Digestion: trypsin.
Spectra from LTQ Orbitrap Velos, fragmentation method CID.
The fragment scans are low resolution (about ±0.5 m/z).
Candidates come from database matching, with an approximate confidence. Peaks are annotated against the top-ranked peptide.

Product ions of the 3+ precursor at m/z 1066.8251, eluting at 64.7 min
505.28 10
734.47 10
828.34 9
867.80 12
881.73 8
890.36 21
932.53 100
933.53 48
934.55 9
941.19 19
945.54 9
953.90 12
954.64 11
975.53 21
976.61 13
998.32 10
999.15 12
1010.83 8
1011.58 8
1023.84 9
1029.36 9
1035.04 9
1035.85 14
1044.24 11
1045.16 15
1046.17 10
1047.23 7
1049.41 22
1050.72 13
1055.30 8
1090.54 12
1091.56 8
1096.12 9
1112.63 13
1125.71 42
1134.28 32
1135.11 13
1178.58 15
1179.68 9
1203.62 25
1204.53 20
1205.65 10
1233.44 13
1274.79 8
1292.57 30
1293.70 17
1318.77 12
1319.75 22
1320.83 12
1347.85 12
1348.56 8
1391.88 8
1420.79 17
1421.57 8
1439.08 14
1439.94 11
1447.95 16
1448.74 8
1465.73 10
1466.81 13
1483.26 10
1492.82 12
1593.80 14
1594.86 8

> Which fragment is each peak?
{"y5": 505.28, "y7": 734.47, "y16^2+": 867.80, "y9": 932.53, "y9 M+1": 933.53, "y17^2+": 941.19, "b17^2+": 953.90, "b9": 975.53, "b9 M+1": 976.61, "y19^2+": 1055.30, "b10": 1090.54, "b10 M+1": 1091.56, "y20^2+": 1112.63, "b20^2+": 1134.28, "y11": 1178.58, "y11 M+1": 1179.68, "b11": 1203.62, "b11 M+1": 1204.53, "b22^2+": 1233.44, "y12": 1292.57, "y12 M+1": 1293.70, "b24^2+": 1347.85, "y13": 1420.79, "b26^2+": 1447.95, "b13": 1465.73, "b27^2+": 1483.26, "b14": 1593.80, "b14 M+1": 1594.86}

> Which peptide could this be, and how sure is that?
NGFKDGENIDIDFQNAQNDMPTTQSIASK
Estimated confidence: 0.99
Next best: none close